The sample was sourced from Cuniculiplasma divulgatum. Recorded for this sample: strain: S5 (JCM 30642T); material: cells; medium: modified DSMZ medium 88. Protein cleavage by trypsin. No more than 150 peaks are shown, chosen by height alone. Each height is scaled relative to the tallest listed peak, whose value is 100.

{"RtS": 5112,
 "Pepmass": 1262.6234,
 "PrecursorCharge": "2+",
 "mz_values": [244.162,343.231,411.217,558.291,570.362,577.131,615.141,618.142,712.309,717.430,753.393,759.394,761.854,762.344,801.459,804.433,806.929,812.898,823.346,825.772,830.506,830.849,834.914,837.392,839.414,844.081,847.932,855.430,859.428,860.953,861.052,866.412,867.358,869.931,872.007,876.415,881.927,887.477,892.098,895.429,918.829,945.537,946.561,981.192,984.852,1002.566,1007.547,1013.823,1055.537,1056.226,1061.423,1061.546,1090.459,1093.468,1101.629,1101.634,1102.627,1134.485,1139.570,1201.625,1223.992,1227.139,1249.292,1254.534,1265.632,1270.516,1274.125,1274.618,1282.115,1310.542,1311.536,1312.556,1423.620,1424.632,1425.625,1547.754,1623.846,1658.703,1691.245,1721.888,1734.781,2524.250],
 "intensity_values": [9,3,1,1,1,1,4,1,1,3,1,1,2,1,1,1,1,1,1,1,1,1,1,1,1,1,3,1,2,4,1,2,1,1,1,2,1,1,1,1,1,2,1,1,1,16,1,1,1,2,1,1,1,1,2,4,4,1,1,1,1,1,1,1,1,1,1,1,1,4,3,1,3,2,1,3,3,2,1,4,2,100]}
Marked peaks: 244.162 is y2+, 343.231 is y3+, 411.217 is b4+, 558.291 is b5+, 570.362 is y5+, 717.430 is y6+, 830.506 is y7+, 855.430 is y15++, 945.537 is y8+, 1002.566 is y9+, 1090.459 is b9+, 1101.629 is y10+, 1310.542 is b11+, 1311.536 is b11+ M+1, 1423.620 is b12+, 1424.632 is b12+ M+1, 1425.625 is b12+ M+2, 2524.250 is precursor+
First choice: EAPIFQEC[Carbamidomethyl]DYGIVGDLFQVVPK - 90%
Modified residues: carbamidomethylation on C8; Error: -1.3 ppm; Bond coverage: 13 of 21; Taxon: Cuniculiplasma divulgatum; Order taken from the database: E1-I4, Q6-E7, C8-D9, Y10-G11, Q18-V19, P21-K22